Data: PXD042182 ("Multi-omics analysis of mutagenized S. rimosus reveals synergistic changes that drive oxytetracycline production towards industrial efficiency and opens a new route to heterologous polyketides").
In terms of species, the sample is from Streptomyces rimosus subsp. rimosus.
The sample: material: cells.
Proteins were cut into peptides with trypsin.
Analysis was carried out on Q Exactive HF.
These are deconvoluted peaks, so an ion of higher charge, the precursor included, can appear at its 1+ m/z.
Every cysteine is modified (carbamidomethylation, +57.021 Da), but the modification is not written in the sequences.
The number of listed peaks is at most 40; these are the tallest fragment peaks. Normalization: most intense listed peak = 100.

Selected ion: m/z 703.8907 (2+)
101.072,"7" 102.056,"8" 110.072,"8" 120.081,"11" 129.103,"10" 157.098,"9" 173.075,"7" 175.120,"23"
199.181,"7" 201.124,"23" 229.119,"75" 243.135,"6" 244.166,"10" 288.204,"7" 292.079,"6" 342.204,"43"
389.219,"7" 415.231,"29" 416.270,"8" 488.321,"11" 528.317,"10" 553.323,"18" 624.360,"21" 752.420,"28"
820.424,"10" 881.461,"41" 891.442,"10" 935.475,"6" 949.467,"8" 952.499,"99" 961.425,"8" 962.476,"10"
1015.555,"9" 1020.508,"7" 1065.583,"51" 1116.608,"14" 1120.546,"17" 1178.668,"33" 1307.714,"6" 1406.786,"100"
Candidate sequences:
#1 VELLAEQAHQLR: very high, 99%
Modifications: none | Monoisotopic mass: 1405.7678 Da | Precursor error: -0.7 ppm | Protein's organism: Streptomyces rimosus | Observed mass: 1405.767 Da
Assignments:
1406.786 prec+
952.499 y(8)+
229.119 b(2)+
1065.583 y(9)+
342.204 b(3)+
881.461 y(7)+
1178.668 y(10)+
752.420 y(6)+
201.124 a(2)+
175.120 y(1)+
624.360 y(5)+
553.323 y(4)+
110.072 imm. H
102.056 imm. E
288.204 y(2)+
101.072 imm. Q
1307.714 y(11)+
935.475 y(8)-NH3+
243.135 int. EL